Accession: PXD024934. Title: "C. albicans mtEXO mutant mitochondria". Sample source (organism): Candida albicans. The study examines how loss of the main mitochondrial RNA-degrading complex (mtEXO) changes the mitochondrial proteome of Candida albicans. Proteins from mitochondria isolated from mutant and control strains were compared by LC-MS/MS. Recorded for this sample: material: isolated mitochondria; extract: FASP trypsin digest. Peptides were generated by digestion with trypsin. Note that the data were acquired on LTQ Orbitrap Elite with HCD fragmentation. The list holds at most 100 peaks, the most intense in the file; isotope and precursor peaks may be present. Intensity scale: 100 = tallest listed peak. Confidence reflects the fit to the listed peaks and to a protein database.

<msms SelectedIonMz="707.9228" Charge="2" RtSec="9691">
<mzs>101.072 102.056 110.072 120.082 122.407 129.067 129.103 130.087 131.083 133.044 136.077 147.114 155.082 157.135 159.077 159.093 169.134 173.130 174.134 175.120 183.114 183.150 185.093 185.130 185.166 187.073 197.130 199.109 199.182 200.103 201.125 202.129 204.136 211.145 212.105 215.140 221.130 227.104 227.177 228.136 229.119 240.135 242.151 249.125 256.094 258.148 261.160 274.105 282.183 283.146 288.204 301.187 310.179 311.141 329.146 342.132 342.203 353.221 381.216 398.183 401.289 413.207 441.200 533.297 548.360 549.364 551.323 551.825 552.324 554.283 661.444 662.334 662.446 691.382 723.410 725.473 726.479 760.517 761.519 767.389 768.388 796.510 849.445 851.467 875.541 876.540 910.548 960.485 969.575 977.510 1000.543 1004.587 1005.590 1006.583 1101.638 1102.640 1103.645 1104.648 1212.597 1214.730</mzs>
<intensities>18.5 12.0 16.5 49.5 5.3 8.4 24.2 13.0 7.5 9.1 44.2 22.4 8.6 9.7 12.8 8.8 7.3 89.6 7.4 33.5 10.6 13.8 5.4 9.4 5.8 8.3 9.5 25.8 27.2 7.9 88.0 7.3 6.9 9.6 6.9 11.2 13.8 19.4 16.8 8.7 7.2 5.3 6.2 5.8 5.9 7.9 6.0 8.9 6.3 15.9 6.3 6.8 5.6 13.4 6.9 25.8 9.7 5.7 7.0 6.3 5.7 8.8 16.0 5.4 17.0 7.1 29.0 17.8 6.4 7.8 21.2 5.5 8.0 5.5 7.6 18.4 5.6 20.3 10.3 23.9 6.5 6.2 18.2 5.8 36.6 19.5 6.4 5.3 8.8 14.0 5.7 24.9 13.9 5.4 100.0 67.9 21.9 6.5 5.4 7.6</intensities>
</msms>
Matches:
- SIIPEDVIFLIR, probability 0.99
Modifications: none | Molecular formula: C67H111N15O18 | Theoretical neutral mass: 1413.8232 Da | Cleavages seen: 10 of 11 | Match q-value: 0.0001 | Precursor neutral mass: 1413.831 Da | Residues the ladder does not order: S1-I2
Explained peaks: E immonium (102.056); F immonium (120.082); a2 (173.130); a2 13C (174.134); y1 (175.120); b2-H2O (183.114); b2 (201.125); b2 13C (202.129); y2 (288.204); internal-PED (342.132); y3 (401.289); internal-PEDV (441.200); y4 (548.360); y4 13C (549.364); y9++ (551.323); y9++ 13C (551.825); y9++ 13C2 (552.324); internal-PEDVI (554.283); y5 (661.444); y5 13C (662.446); y6 (760.517); y6 13C (761.519); y7 (875.541); y7 13C (876.540); y8 (1004.587); y8 13C (1005.590); y9 (1101.638); y9 13C (1102.640); y9 13C2 (1103.645); y9 13C3 (1104.648); y10 (1214.730)